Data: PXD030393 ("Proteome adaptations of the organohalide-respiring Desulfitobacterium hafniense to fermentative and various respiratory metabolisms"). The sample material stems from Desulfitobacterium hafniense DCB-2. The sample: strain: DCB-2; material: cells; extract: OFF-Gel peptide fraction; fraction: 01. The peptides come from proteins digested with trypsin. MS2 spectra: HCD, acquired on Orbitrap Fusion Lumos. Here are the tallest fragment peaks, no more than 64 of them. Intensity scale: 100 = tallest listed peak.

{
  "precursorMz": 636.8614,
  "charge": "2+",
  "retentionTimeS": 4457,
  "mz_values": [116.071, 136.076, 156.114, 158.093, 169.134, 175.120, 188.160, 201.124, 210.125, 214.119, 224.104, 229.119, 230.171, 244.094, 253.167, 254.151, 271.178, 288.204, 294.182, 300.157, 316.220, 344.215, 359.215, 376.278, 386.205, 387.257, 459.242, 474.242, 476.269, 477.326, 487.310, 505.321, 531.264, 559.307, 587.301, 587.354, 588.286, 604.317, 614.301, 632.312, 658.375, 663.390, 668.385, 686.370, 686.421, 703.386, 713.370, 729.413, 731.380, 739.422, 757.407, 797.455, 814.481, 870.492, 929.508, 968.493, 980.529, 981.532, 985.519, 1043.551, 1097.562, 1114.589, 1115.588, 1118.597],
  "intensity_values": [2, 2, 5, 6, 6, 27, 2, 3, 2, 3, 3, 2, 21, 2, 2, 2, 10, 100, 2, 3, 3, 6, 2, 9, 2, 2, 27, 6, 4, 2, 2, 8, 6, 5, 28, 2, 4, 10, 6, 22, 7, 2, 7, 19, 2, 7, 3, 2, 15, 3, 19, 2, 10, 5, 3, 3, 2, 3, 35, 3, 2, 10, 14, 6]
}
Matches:
#1 [TMT6plex]-NDQVALDLR (confidence 0.99)
Formula: C51[13C]4H94N15[15N]O18
Monoisotopic mass: 1271.7037 Da
Intensity explained: 65%
Cleavages seen: 8 of 8
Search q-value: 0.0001
Protein match: Argininosuccinate lyase (argH, B8FWX3)
Residues: 109-117
Order not fixed by the main ion series: none
Identified fragments:
158.09 y1-NH3
175.12 y1
201.12 internal LD-CO
229.12 internal LD
230.17 tag ion
244.09 internal DQ
271.18 y2-NH3
288.20 y2
294.18 y5^2+
300.16 internal ALD
316.22 a1
344.22 b1
386.21 y3-NH3
459.24 b2
559.31 a3
587.30 b3
587.35 y5
658.38 a4
686.37 b4
686.42 y6
729.41 a5
757.41 b5
797.46 y7-NH3
814.48 y7
870.49 b6
929.51 y8
968.49 b7-NH3
985.52 b7